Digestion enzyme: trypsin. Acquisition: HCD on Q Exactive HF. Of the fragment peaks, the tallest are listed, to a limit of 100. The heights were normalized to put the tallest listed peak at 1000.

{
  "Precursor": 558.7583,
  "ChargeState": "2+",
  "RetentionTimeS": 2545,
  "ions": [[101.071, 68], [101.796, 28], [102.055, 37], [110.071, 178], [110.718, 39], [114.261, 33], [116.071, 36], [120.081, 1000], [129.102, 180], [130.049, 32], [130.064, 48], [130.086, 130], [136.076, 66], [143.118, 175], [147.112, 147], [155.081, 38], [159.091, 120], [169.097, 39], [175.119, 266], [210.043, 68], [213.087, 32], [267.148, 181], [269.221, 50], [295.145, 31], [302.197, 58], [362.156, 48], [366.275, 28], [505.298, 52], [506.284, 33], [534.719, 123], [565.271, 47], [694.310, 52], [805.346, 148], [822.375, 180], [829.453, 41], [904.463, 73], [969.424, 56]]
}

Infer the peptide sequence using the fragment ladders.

The precursor ion (m/z 558.7583, charge 2+) has a neutral mass of 1115.502 Da.

Series: y; read from: C-terminus; start: water plus a proton (19.018):
y1 175.119: +156.101 = R
y(n) 565.271: +390.152 = an unread stretch
y(n) 694.310: +129.039 = E
y(n) 822.375: +128.065 = Q
y(n) 969.424: +147.049 = F
Between the last y ion and the whole peptide (MH+): 147.09 = F

Putting the steps together: FFQE(390.152 Da)R. This is not a full sequence.

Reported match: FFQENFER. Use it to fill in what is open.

The gap of 390.152 is NFE, calculated 390.154.
Calculated mass 1115.504 Da; observed 1115.502 Da.

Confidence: secure
Peaks accounted for: y1 at 175.119; y4 at 565.271; y5 at 694.310; y6 at 822.375; y7 at 969.424; b2 at 295.145; y6-17 at 805.346; a2 at 267.148; imm Q at 101.071; imm E at 102.055; imm F at 120.081